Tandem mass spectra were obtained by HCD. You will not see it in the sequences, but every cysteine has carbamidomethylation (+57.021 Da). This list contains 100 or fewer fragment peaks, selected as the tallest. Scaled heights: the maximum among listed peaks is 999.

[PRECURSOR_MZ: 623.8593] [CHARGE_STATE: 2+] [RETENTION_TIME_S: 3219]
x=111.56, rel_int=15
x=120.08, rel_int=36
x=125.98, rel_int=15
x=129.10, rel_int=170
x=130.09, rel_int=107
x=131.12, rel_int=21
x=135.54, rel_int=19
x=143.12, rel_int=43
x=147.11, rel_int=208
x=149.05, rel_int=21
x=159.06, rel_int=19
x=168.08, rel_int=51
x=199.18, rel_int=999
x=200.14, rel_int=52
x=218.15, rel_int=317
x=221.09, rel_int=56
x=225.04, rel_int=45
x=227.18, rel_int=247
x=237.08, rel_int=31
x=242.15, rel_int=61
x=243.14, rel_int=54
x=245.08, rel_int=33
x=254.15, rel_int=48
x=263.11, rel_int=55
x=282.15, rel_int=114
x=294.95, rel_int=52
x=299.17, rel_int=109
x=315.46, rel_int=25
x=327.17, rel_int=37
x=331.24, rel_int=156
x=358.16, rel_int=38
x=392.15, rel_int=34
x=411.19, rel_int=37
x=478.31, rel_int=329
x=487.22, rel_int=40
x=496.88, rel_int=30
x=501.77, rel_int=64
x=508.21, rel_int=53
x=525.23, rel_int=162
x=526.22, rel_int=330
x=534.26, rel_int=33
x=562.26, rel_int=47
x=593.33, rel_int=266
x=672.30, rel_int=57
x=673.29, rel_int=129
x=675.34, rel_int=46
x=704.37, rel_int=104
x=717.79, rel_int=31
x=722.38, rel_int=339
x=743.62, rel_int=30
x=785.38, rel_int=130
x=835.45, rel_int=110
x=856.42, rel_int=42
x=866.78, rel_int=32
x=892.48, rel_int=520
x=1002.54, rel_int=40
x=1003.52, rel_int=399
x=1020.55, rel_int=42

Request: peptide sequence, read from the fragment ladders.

Precursor m/z 623.8593, charge 2+, neutral mass 1245.704 Da.

y-ion series, C-terminus onward, starting at 19.018 (water plus a proton):
y1 147.11: +128.09 = K
y2 218.15: +71.04 = A
y3 331.24: +113.09 = L/I
y4 478.31: +147.07 = F
y5 593.33: +115.02 = D
y6 722.38: +129.05 = E
y8 892.48: +170.10 = possibly A + V, or G + L/I
y9 1020.55: +128.07 = Q
Remaining mass between the last y ion and MH+: 226.16 = maybe L/I + L/I

What the steps support is {226.16}Q{170.10}EDFLAK; they leave the rest open. I and L are not distinguished.

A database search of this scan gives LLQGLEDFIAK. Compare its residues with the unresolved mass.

LL weighs 226.168, for the gap of 226.16.
GL weighs 170.106, for the gap of 170.10.
Total: 1245.697 Da calculated, 1245.704 Da from the precursor.

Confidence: confident
Interpreted peaks: y_1 147.11, y_2 218.15, y_3 331.24, y_4 478.31, y_5 593.33, y_6 722.38, y_8 892.48, y_9 1020.55, b_2 227.18, y_1-H2O 129.10, y_1-NH3 130.09, y_2-H2O 200.14, y_6-H2O 704.37, y_9-H2O 1002.54, y_9-NH3 1003.52, y_9-H2O++ 501.77, a_2 199.18, int LQ 242.15, int LE 243.14, int ED 245.08, int DF 263.11, int LQG 299.17, int LED 358.16, int EDF 392.15, F immonium 120.08